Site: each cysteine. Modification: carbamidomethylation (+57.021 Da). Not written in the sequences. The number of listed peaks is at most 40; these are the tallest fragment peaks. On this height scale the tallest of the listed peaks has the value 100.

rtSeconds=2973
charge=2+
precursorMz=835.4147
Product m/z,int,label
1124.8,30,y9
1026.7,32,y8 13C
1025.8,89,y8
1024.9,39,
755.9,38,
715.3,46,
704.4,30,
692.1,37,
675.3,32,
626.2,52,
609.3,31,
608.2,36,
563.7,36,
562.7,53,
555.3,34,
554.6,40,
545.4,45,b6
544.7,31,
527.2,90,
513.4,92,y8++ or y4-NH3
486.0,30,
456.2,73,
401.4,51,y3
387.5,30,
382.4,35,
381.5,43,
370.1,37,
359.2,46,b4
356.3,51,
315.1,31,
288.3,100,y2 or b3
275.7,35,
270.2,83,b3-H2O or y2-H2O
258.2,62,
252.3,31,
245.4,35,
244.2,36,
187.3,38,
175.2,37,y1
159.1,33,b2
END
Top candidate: ASEAGEVPFNHEILR as its M+1 isotope
Conf.: weak, 55%
Close rivals: ASEAGEVPFN(+0.98)HEILR - very weak, 25%; something unlisted - very weak, 20%
The extra dalton could be deamidation or an isotope peak.
Neutral mass: 1668.815 Da (M+1 peak)

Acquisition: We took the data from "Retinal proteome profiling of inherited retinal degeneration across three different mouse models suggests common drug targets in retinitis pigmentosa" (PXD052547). The sample derives from Mus musculus. Protein digestion was performed with trypsin. MS/MS on Orbitrap Fusion Lumos, fragmentation by HCD. Low-resolution MS/MS; allow 0.5 m/z on fragment masses.